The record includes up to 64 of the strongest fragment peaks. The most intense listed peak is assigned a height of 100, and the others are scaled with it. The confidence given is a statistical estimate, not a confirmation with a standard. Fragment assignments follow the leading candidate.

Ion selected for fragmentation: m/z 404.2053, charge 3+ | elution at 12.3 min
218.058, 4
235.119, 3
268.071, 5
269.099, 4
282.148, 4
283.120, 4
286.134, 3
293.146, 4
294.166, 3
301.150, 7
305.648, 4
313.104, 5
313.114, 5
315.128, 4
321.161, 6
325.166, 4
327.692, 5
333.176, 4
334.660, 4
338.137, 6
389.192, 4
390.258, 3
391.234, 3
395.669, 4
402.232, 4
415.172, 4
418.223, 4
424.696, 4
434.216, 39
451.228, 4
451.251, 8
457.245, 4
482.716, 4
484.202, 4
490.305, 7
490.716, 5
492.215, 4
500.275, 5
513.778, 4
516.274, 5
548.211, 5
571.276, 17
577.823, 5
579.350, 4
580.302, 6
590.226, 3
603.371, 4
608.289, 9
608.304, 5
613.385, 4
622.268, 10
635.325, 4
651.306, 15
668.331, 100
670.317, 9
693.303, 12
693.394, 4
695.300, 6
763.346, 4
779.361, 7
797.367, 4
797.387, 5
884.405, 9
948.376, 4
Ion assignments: [(434.216, "y3 +MQR"), (571.276, "y4 +H"), (668.331, "y5 +P"), (797.367, "y6 +E"), (884.405, "y7 +S"), (389.192, "b7^2"), (651.306, "y5-NH3"), (779.361, "y6-H2O"), (490.716, "y8-H2O^2"), (235.119, "PH internal"), (301.150, "VNS internal")]
Hits:
- LVNSEPHMQR, probability 99%
Elemental formula: C50H83N17O16S
Monoisotopic mass: 1209.5924 Da
Mass error: +1.3 ppm
Share of listed intensity explained: 46%
Organism: Brucella abortus

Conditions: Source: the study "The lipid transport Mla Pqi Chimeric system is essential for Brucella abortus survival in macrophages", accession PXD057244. The origin of the sample is Brucella abortus. Experimental condition: material: cell lysate; extract: Strep-tag affinity pull-down of MpcA (MagStrep XT beads). Peptides were generated by digestion with trypsin. Recorded on timsTOF Pro.